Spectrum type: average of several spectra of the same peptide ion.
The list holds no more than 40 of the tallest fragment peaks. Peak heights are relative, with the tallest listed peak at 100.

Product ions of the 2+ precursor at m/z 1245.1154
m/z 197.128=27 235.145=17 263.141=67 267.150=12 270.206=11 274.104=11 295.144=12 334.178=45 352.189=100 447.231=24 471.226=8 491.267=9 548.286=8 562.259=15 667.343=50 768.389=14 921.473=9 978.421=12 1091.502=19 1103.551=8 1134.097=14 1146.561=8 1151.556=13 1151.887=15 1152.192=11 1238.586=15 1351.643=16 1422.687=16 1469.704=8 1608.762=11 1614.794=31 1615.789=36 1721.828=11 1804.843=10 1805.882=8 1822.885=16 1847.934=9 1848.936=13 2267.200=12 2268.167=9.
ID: GASNEFDKELFLAGEITPVFFGT, 0.90
Calculated monoisotopic mass: 2488.2162 Da; Matched intensity: 29%; Protein's organism: Escherichia coli; Order not shown by the fragments: G1-E9, G14-E15, P18-V19, F20-T23
Fragment assignments: 667.343 (y6), 1091.502 (b10), 1822.885 (b17), 1422.687 (b13), 1351.643 (b12), 1238.586 (b11), 768.389 (y7), 978.421 (b9), 1608.762 (b15), 1721.828 (b16), 1804.843 (b17-18), 491.267 (PVFF internal), 471.226 (y4), 1805.882 (b17-17), 548.286 (PVFFG internal)

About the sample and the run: Taxon: Escherichia coli. Ion dissociation was performed by HCD.